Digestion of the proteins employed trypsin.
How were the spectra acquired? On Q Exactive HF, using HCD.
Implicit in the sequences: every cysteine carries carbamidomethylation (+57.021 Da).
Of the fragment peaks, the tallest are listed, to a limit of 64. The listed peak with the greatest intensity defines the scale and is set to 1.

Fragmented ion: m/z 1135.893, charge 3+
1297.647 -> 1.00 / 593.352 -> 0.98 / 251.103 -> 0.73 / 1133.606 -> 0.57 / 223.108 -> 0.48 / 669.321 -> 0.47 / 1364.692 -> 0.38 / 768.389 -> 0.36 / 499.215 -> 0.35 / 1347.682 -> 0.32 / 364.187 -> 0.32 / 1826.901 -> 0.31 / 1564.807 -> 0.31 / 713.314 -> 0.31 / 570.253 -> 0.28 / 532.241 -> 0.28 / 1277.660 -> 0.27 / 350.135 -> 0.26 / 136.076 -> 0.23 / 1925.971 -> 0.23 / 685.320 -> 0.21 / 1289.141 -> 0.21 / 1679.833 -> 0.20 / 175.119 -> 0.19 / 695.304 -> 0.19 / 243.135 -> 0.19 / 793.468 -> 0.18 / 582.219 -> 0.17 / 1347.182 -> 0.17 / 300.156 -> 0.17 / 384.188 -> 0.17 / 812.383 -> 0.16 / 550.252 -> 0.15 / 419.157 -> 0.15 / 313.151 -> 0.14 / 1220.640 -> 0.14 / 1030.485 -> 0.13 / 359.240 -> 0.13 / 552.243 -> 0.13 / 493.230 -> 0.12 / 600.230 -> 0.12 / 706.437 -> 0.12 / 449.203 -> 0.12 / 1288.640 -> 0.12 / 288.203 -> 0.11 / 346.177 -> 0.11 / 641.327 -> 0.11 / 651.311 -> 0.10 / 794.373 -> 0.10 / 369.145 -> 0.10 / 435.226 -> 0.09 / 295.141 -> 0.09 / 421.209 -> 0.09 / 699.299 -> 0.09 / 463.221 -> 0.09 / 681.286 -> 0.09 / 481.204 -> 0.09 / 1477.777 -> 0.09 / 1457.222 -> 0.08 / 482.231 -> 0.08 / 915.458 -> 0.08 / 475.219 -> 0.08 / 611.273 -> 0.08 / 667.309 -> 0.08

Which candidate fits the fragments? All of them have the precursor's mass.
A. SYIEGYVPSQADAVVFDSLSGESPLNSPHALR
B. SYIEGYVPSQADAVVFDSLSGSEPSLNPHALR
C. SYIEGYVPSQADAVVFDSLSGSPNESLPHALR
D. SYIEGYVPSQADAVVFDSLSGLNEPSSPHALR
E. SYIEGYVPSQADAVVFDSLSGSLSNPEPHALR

Answer: C

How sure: secure, 99%
Fragment matches: 175.119 is y1, 288.203 is y2, 359.240 is y3, 593.352 is y5, 706.437 is y6, 793.468 is y7, 1133.606 is y10, 1220.640 is y11, 1277.660 is y12, 1364.692 is y13, 1477.777 is y14, 1564.807 is y15, 1679.833 is y16, 1826.901 is y17, 1925.971 is y18, 1297.647 is y25++, 1347.182 is y26++, 1457.222 is y28++, 251.103 is b2, 364.187 is b3, 493.230 is b4, 550.252 is b5, 713.314 is b6, 812.383 is b7, 1288.640 is y25-H2O++, 1289.141 is y25-NH3++, 346.177 is b3-H2O, 475.219 is b4-H2O, 532.241 is b5-H2O, 695.304 is b6-H2O, 794.373 is b7-H2O, 223.108 is a2, 685.320 is a6, 243.135 is internal-IE, 295.141 is internal-PSQ-H2O, 300.156 is internal-IEG, 313.151 is internal-PSQ, 350.135 is internal-EGY, 384.188 is internal-PSQA, 449.203 is internal-EGYV, 463.221 is internal-YIEG, 499.215 is internal-PSQAD, 570.253 is internal-PSQADA, 136.076 is imm(Y), 1347.682 is y26++ iso1